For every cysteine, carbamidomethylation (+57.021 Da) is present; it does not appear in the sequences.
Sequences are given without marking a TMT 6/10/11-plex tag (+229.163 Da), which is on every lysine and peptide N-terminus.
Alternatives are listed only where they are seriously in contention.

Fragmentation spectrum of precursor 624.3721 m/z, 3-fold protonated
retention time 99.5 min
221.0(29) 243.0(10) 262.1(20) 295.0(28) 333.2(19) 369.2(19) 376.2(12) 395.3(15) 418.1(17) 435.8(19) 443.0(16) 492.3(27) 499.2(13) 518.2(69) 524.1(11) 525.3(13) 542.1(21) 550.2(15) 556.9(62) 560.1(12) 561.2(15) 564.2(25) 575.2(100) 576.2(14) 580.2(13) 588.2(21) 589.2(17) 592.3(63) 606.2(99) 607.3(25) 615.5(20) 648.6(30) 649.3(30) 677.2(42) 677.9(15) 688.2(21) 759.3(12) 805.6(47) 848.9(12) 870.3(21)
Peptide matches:
1. MLLIAVLEAIGGQASR (90%)
Molecular formula: C80[13C]4H148N21[15N]O23S | Calculated mass: 1870.0913 Da | Explained intensity: 51% | Taxon: Homo sapiens
Fragment matches: y2 = 262.1, y3 or a1 = 333.2, y9-H2O++ or b6++ = 435.8, y5 = 518.2, b8++ = 556.9, y6 = 575.2, y6 iso1 = 576.2, b9++ = 592.3, b10++ = 648.6, b11++ = 677.2, y7 = 688.2, y8 = 759.3, b14++ = 805.6, b15++ = 848.9, b6 or y9-H2O = 870.3

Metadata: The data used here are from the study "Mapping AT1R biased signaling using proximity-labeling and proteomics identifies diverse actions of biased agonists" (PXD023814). Sample origin: Homo sapiens. Sample conditions: material: cells (streptavidin-enriched proximity-labeled proteins); genotype: doxycycline-inducible AT1R-APEX overexpression; extract: biotin-streptavidin enrichment; method: TMT multiplexed labeling, Orbitrap. The digesting enzyme was trypsin. Peptide fragmentation: CID. Fragments were measured at unit resolution, so match them within 0.5 m/z.